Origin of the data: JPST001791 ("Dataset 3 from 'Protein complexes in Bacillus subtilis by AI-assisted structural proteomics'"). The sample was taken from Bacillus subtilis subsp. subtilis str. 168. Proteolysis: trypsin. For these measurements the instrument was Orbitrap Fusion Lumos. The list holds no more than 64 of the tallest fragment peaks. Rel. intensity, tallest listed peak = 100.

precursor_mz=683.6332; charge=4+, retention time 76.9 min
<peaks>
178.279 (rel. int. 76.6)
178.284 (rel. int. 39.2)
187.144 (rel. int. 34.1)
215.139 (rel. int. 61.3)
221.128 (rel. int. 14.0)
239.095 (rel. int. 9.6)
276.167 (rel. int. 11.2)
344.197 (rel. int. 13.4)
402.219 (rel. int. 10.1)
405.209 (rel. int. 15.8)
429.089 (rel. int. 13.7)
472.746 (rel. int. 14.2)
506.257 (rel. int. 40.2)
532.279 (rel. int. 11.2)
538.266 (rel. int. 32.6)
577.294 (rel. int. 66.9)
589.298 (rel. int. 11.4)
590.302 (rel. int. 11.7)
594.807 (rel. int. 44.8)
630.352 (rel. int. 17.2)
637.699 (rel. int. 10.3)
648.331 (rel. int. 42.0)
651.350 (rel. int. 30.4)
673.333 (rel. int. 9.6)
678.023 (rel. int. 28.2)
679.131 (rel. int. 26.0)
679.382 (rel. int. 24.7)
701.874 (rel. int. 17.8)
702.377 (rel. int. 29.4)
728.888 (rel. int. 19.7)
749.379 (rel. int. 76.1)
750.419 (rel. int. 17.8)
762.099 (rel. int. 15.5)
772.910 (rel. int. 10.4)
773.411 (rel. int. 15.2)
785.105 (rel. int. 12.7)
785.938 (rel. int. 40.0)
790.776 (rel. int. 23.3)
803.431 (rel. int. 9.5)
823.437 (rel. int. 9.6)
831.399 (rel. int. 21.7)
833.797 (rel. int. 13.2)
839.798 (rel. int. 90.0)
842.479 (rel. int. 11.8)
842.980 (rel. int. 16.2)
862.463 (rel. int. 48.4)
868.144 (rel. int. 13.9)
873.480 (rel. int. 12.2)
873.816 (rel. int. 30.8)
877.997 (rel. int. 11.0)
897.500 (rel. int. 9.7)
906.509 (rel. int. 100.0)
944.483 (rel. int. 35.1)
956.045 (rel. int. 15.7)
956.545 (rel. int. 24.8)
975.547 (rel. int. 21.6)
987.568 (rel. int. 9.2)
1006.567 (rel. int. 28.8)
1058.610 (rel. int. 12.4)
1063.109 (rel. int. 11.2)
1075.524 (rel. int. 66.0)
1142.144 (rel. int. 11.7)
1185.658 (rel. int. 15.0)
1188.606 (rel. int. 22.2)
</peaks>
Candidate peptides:
- ITFSGTLTVGALAEELGKEPSELIKK (prob. 50%)
- ITFSGTLTVGALAEELGKEPSEIIKK (prob. 50%)
The I/L forms fit the peaks equally well.
Neutral mass: 2730.504 Da
Peak annotations for the leading candidate:
<peaks>
178.279 (rel. int. 76.6) unknown
178.284 (rel. int. 39.2) unknown
187.144 (rel. int. 34.1) a2
215.139 (rel. int. 61.3) b2
221.128 (rel. int. 14.0) unknown
239.095 (rel. int. 9.6) unknown
276.167 (rel. int. 11.2) unknown
344.197 (rel. int. 13.4) b3-18
402.219 (rel. int. 10.1) unknown
405.209 (rel. int. 15.8) unknown
429.089 (rel. int. 13.7) unknown
472.746 (rel. int. 14.2) unknown
506.257 (rel. int. 40.2) b5
532.279 (rel. int. 11.2) unknown
538.266 (rel. int. 32.6) unknown
577.294 (rel. int. 66.9) unknown
589.298 (rel. int. 11.4) b6-18
590.302 (rel. int. 11.7) unknown
594.807 (rel. int. 44.8) unknown
630.352 (rel. int. 17.2) unknown
637.699 (rel. int. 10.3) y18^3
648.331 (rel. int. 42.0) unknown
651.350 (rel. int. 30.4) unknown
673.333 (rel. int. 9.6) unknown
678.023 (rel. int. 28.2) unknown
679.131 (rel. int. 26.0) precursor-18^4
679.382 (rel. int. 24.7) precursor-17^4
701.874 (rel. int. 17.8) unknown
702.377 (rel. int. 29.4) b7-18
728.888 (rel. int. 19.7) unknown
749.379 (rel. int. 76.1) unknown
750.419 (rel. int. 17.8) y13^2
762.099 (rel. int. 15.5) unknown
772.910 (rel. int. 10.4) unknown
773.411 (rel. int. 15.2) unknown
785.105 (rel. int. 12.7) unknown
785.938 (rel. int. 40.0) y14^2
790.776 (rel. int. 23.3) y23^3
803.431 (rel. int. 9.5) b8-18
823.437 (rel. int. 9.6) unknown
831.399 (rel. int. 21.7) unknown
833.797 (rel. int. 13.2) unknown
839.798 (rel. int. 90.0) y24^3
842.479 (rel. int. 11.8) y15^2
842.980 (rel. int. 16.2) y15^2 13C
862.463 (rel. int. 48.4) unknown
868.144 (rel. int. 13.9) unknown
873.480 (rel. int. 12.2) y25^3
873.816 (rel. int. 30.8) y25^3 13C
877.997 (rel. int. 11.0) y16^2
897.500 (rel. int. 9.7) y17-18^2
906.509 (rel. int. 100.0) y17^2
944.483 (rel. int. 35.1) unknown
956.045 (rel. int. 15.7) y18^2
956.545 (rel. int. 24.8) y18^2 13C
975.547 (rel. int. 21.6) unknown
987.568 (rel. int. 9.2) unknown
1006.567 (rel. int. 28.8) y19^2
1058.610 (rel. int. 12.4) unknown
1063.109 (rel. int. 11.2) y20^2
1075.524 (rel. int. 66.0) unknown
1142.144 (rel. int. 11.7) y22^2
1185.658 (rel. int. 15.0) y23^2
1188.606 (rel. int. 22.2) unknown
</peaks>